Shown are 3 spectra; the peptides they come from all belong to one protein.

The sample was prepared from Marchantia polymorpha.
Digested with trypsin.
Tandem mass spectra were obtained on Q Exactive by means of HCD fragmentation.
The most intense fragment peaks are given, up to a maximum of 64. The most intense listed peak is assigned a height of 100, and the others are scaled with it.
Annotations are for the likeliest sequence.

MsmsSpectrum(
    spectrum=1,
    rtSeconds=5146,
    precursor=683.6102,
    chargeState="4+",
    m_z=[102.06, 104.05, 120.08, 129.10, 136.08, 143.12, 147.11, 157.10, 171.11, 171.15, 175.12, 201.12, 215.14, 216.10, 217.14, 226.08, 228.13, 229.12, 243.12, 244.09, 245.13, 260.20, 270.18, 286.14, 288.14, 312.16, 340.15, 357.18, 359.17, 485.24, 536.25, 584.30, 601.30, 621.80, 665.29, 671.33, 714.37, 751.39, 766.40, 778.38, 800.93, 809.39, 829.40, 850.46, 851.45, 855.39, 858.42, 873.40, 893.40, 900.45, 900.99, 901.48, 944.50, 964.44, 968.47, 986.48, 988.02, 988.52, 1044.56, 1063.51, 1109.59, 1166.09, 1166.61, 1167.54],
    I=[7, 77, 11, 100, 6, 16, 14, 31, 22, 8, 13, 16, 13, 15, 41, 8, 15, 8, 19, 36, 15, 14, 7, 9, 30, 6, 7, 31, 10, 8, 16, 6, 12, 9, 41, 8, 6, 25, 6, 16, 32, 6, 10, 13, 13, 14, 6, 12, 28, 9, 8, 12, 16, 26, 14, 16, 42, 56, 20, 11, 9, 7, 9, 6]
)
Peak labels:
y1	147.11
y2	260.20
y12^2+	751.39
y13^2+	800.93
y14^2+	850.46
y15^2+	900.99
y16^2+	944.50
y17^2+	988.02
y18^2+	1044.56
b2	157.10
b3	288.14
a2	129.10
int(LNE)	357.18
int(MLN)	359.17
imm. E	102.06
imm. M	104.05
imm. F	120.08
y17^2+ 13C	988.52
Potential peptides:
  GVMLNELSSTVVFERPHEEAFVLK (99%)

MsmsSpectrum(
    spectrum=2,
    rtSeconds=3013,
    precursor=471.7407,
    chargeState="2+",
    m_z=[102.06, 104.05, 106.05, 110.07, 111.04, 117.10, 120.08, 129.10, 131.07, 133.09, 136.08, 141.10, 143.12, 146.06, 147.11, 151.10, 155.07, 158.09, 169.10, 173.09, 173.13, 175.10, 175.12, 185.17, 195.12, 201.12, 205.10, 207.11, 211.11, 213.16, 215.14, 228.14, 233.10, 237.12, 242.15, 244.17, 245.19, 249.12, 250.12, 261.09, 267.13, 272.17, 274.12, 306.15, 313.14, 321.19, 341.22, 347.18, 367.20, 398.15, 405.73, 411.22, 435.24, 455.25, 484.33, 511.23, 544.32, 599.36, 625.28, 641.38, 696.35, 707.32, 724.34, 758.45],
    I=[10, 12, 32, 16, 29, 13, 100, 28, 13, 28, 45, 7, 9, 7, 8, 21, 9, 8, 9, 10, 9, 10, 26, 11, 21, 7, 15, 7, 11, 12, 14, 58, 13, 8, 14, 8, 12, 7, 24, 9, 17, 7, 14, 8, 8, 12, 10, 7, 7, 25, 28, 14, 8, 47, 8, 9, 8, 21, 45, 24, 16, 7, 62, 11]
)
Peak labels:
y1	106.05
b2	261.09
b3	398.15
b4	511.23
b5	625.28
b5^2+	313.14
b6	724.34
y2-H2O	201.12
b6-NH3	707.32
a2	233.10
a6	696.35
imm. E	102.06
imm. M	104.05
imm. H	110.07
Potential peptides:
  MEHINVLS (99%)

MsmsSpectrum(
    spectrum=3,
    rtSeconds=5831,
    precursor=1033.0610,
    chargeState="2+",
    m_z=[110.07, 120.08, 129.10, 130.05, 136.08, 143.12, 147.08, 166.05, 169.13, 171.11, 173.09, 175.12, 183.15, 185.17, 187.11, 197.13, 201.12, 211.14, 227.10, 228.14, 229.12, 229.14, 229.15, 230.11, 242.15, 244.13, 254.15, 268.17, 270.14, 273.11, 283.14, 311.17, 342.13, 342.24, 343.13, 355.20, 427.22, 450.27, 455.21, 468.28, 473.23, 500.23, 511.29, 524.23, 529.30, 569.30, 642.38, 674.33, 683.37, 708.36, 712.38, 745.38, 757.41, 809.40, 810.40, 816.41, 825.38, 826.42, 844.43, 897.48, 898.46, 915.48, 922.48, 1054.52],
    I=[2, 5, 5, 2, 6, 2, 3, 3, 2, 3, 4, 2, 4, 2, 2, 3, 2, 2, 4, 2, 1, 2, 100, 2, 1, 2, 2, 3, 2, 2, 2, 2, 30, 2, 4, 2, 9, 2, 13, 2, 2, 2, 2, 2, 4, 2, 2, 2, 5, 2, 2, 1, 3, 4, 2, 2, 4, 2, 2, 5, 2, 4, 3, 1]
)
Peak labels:
y2	229.15
y3	342.24
y6	683.37
b2	171.11
b3	242.15
b6	529.30
b7	642.38
b8	757.41
b9	844.43
b10	915.48
y2-H2O	211.14
b4-H2O	311.17
b6-H2O	511.29
b9-H2O	826.42
b10-H2O	897.48
a2	143.12
int(PV-CO)	169.13
int(PV)	197.13
int(SL)	201.12
int(PE)	227.10
int(LD)	229.12
int(APV)	268.17
int(PED)	342.13
int(SAPV)	355.20
int(SLPE)	427.22
int(LPED)	455.21
int(PVASL)	468.28
Potential peptides:
  AVASSLLDSAPVASLPEDIPL (99%)

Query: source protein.
Serine decarboxylase (AXG93_1420s1010, A0A176VWP5).

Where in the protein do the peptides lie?
AVASSLLDSAPVASLPEDIPL (24-44), MEHINVLS (356-363), GVMLNELSSTVVFERPHEEAFVLK (424-447).

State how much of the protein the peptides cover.
Covered: 53 of 523 residues = 10%.